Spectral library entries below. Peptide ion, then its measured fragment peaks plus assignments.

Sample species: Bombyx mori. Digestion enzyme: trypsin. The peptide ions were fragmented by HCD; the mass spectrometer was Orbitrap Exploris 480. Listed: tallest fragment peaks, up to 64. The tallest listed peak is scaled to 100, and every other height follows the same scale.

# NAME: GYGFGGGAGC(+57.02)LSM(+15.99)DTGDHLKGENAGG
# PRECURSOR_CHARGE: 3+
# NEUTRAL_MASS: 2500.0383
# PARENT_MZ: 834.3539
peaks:
175.119	8
177.103	44 GF-CO internal
186.088	8 y3-H2O
193.098	100 a2
205.098	16 GF internal
215.115	8
218.061	8 GC(+57.02) internal
218.150	11
221.093	46 b2
243.109	9 NAG internal
262.119	9 GFG internal
278.114	81 b3
289.095	7 AGC(+57.02) internal
295.144	9
300.130	6 y4-H2O
315.169	6 KGE internal
323.139	9
331.143	6 GC(+57.02)L internal
372.150	7 GENA internal
379.177	7
380.158	10
397.187	18
419.202	6
426.164	9
454.210	10
460.160	6
576.283	8
578.261	7
632.300	16 y7
649.269	7 b8-H2O
661.366	7
720.817	10 y15-CH4SO 2+
721.326	12
745.391	8 y8
752.821	9 y15 2+
777.364	6 y16-CH4SO 2+
801.938	9
802.431	26
809.362	9 y16 2+
816.384	9
817.395	15
818.378	10
825.419	7
882.444	13 y9
885.881	6
889.876	6
909.382	9 y18-NH3 2+
917.893	18 y18 2+
953.431	7
972.909	6 y20-H2O 2+
981.920	6 y20 2+
998.441	11
1006.941	11 y22-CH4SO 2+
1010.435	8 y21 2+
1030.437	10 y22-NH3 2+
1038.943	19 y22 2+
1054.495	11 y11
1138.515	8 y12-NH3
1155.540	12 y12
1253.602	7
1270.561	9 y13
1353.610	7 y14-CH4SO
1440.633	11 y15-CH4SO
1504.626	10 y15
Match confidence: very strong

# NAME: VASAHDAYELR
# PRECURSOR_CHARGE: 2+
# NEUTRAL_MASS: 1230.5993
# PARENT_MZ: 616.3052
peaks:
129.103	43
130.087	7
131.082	5 AS-CO internal
136.076	8 Y immonium
143.118	35 a2
147.113	15
158.093	6 y1-NH3
159.077	6 AS internal
171.113	36 b2
175.119	31 y1
181.110	5 AH-CO internal
201.124	6
209.105	9 AH internal
212.103	4
226.119	6
227.176	4
229.119	13
240.135	18 b3-H2O
244.129	5
253.094	14 HD internal
258.145	23 b3
261.156	16
271.177	6 y2-NH3
276.156	5
288.204	48 y2
296.136	8 SAH internal
311.173	7 b4-H2O
324.131	7 AHD internal
360.225	6
411.163	6 SAHD internal
417.247	6 y3
438.247	11 a5
452.221	88 y7 2+
466.242	6 b5
482.201	7
487.739	19 y8 2+
522.251	7 y9-H2O 2+
531.255	37 y9 2+
557.768	5 y10-H2O 2+
566.774	41 y10 2+
580.310	15 y4
581.267	8 b6
583.777	4
607.303	7 p-H2O 2+
651.348	56 y5
674.385	7
728.377	5
766.375	100 y6
772.422	6
774.321	6
775.353	7
776.354	8
787.483	5
815.370	4 b8
871.491	8
888.438	4
889.443	6
903.435	62 y7
944.413	7 b9
974.471	20 y8
1002.520	4
1061.505	44 y9
1102.611	10
1132.540	13 y10
Match confidence: very strong